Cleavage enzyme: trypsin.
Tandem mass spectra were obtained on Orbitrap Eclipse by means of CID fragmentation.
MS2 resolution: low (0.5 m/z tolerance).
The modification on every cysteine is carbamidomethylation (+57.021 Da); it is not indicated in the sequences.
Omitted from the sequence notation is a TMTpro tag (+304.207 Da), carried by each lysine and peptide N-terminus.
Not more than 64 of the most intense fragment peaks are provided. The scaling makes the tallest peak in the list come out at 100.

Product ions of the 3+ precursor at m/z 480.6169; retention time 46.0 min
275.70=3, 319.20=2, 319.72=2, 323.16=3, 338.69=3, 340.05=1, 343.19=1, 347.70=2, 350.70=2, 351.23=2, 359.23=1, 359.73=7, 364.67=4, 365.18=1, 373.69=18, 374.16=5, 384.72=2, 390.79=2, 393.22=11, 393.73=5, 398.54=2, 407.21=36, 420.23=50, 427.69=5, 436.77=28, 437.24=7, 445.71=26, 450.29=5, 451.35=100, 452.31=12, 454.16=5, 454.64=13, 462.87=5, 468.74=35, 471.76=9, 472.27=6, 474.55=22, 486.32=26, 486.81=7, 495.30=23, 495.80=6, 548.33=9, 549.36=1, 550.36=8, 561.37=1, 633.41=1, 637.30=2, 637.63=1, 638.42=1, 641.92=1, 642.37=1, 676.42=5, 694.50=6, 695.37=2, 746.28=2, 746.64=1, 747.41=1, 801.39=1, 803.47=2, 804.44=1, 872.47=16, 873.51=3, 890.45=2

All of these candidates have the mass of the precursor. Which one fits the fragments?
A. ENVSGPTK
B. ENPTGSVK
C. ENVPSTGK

(B)

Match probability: 0.99
Fragment assignments:
m/z 347.70: y4++
m/z 373.69: b4++
m/z 393.22: b5-H2O++
m/z 436.77: b6-H2O++
m/z 445.71: b6++
m/z 451.35: y1+
m/z 452.31: y1+ 13C
m/z 486.32: b7-H2O++
m/z 548.33: b2+
m/z 549.36: b2+ 13C
m/z 550.36: y2+
m/z 694.50: y4+
m/z 695.37: y4+ 13C
m/z 746.28: b4+
m/z 803.47: b5+
m/z 804.44: b5+ 13C
m/z 872.47: b6-H2O+
m/z 873.51: b6-H2O+ 13C
m/z 890.45: b6+